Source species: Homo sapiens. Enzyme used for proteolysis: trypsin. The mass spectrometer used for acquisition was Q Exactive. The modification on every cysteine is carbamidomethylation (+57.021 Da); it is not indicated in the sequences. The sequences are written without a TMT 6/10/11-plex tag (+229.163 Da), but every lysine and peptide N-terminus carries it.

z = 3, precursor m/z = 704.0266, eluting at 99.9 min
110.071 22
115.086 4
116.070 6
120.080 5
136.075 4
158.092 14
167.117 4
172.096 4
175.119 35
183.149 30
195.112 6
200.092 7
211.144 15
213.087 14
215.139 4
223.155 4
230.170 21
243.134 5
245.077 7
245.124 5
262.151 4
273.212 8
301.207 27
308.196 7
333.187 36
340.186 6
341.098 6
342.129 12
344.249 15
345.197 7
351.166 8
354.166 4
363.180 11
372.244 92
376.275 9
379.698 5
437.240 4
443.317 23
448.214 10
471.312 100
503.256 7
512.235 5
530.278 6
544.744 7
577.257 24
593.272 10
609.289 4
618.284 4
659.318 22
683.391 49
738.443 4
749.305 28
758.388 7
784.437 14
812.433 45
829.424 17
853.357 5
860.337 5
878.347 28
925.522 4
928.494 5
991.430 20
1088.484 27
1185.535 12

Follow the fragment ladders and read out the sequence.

At charge 3+, a precursor m/z of 704.0266 gives a neutral mass of 2109.058 Da.

y-ion ladder, read starting at the C-terminus, from H2O plus a proton (19.018):
y1 175.119: +156.101 = R
y2 262.151: +87.032 = S
y3 333.187: +71.036 = A
y4 448.214: +115.027 = D
y5 577.257: +129.043 = E
y7 749.305: +172.048 = a mass that would fit D + G
y8 878.347: +129.042 = E
y9 991.430: +113.083 = L/I
y10 1088.484: +97.054 = P
y11 1185.535: +97.051 = P
Gap between the last y ion and the whole peptide (MH+): 924.53 = an open gap

b ions, from the N-terminus, starting at a proton (1.007):
b1 301.207: +300.200 = A with the terminal +229.16
b2 372.244: +71.037 = A
b3 471.312: +99.068 = V
b5 683.391: +212.079 = a mass that would fit D + P
b6 812.433: +129.042 = E
b7 925.522: +113.089 = L/I

The steps fix AAV<212.079>ELPPLE<172.048>EDASR, where a mass stands for residues that they leave open. Each L may be isoleucine.

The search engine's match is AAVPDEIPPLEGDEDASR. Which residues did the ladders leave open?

212.079 = PD (calculated 212.080)
172.048 = GD (calculated 172.048)
The whole peptide comes to 2109.043 Da, against 2109.058 measured.

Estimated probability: 90%
Annotated peaks: 158.09 -> y1-NH3; 167.12 -> int(PP-CO); 175.12 -> y1; 183.15 -> int(IP-CO); 195.11 -> int(PP); 211.14 -> int(IP); 213.09 -> int(PD); 215.14 -> int(EI-CO); 230.17 -> intact tag; 243.13 -> int(EI); 245.08 -> int(DE); 245.12 -> y2-NH3; 262.15 -> y2; 273.21 -> a1; 301.21 -> b1; 308.20 -> int(IPP); 333.19 -> y3; 340.19 -> int(EIP); 342.13 -> int(PDE); 344.25 -> a2; 372.24 -> b2; 437.24 -> int(EIPP); 443.32 -> a3; 448.21 -> y4; 471.31 -> b3; 512.24 -> int(PLEGD); 544.74 -> y10 2+; 577.26 -> y5; 593.27 -> y11 2+; 609.29 -> int(PPLEGD); 683.39 -> b5; 749.31 -> y7; 784.44 -> a6; 812.43 -> b6; 860.34 -> y8-H2O; 878.35 -> y8; 925.52 -> b7; 991.43 -> y9; 1088.48 -> y10; 1185.54 -> y11